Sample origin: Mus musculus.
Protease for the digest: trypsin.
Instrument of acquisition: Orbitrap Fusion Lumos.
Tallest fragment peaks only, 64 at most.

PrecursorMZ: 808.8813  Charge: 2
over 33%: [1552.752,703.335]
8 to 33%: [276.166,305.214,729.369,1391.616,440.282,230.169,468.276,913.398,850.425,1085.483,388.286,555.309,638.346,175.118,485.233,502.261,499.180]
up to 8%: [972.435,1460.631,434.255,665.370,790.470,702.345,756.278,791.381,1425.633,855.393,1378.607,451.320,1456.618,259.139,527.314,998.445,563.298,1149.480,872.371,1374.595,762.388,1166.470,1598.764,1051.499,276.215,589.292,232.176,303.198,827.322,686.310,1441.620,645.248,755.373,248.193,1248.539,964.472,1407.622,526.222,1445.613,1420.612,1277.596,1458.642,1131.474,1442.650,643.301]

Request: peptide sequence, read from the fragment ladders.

In neutral form, the 2+ precursor at m/z 808.8813 has a mass of 1615.748 Da.

y-ion ladder, read starting at the C-terminus, from H2O plus a proton (19.018):
y1 175.118: +156.100 = R
y2 276.166: +101.048 = T
y4 502.261: +226.095 = perhaps E + P (order unknown)
y5 589.292: +87.031 = S
y6 703.335: +114.043 = N
y? 1149.480: +446.145 = a stretch that the mass alone does not identify
What is left from the last y ion to MH+: 467.28 = Y with the terminal +304.21

In the b series, reading runs from the N-terminus and begins at a proton (1.007):
b1 468.276: +467.269 = Y with the terminal +304.21
b2 555.309: +87.033 = S
b3 702.345: +147.036 = M(+15.99)
b? 1442.650: +740.305 = a stretch that the mass alone does not identify
From the final b ion to the full peptide (MH+, water subtracted): 156.09 = R

b 702.345 plus y 703.335 differs from the neutral mass plus two protons by 212.08 = perhaps D + P (order unknown)

Result: (tmtpro)-YSM(ox)[212.08 Da]NS[226.095 Da]TR, incomplete where a mass is shown.

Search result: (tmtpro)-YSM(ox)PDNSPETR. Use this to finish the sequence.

The gap of 212.08 is PD, calculated 212.080.
The gap of 226.095 is PE, calculated 226.095.
The peptide's calculated mass is 1615.747 Da.

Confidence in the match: almost certain
Marked peaks: 175.118 y1 | 259.139 y2-NH3 | 276.166 y2 | 305.214 whole tag | 440.282 a1 | 468.276 b1 | 485.233 y4-NH3 | 502.261 y4 | 527.314 a2 | 555.309 b2 | 589.292 y5 | 638.346 b3-CH4SO | 686.310 y6-NH3 | 702.345 b3 | 703.335 y6 | 850.425 b5-CH4SO | 964.472 b6-CH4SO | 998.445 y9-CH4SO | 1051.499 b7-CH4SO | 1085.483 y10-CH4SO | 1131.474 y10-H2O | 1149.480 y10 | 1277.596 b9-CH4SO | 1442.650 b10